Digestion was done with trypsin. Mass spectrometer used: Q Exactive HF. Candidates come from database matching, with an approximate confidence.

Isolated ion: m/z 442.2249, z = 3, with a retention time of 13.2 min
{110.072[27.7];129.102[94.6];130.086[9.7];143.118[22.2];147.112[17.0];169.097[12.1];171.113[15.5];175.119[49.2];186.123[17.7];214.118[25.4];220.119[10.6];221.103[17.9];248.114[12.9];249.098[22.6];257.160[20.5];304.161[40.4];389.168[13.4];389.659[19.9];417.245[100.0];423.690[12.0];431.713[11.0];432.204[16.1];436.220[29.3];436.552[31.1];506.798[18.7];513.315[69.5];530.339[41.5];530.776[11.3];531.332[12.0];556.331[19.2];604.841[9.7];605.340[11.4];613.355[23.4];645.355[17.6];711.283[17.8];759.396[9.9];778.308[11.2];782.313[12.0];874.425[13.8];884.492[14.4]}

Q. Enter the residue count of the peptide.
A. It contains 11 residues.

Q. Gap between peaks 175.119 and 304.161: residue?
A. The gap comes to 129.042. The residue that fits is glutamate (E), residue mass 129.043.

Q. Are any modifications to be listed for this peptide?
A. No, none to report.

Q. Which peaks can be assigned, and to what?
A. y1 175.119, y2 304.161, y3 417.245, y5 645.355, y6 759.396, y7 874.425, b2-H2O 248.114, b2-NH3 249.098, b7-NH3 778.308, b7-H2O^2 389.168, b7-NH3^2 389.659, parent-H2O^3 436.220, parent-NH3^3 436.552, int GK 186.123, imm. H 110.072

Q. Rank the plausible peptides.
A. QHGKDNDLIER (confident)

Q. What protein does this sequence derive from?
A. Adenylosuccinate lyase (100124133, A0A7M7LMV5), residues 413 to 423.

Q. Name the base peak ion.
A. The ion y3 gives the peak at m/z 417.245; it corresponds to the last 3 residues (IER), charge 1+.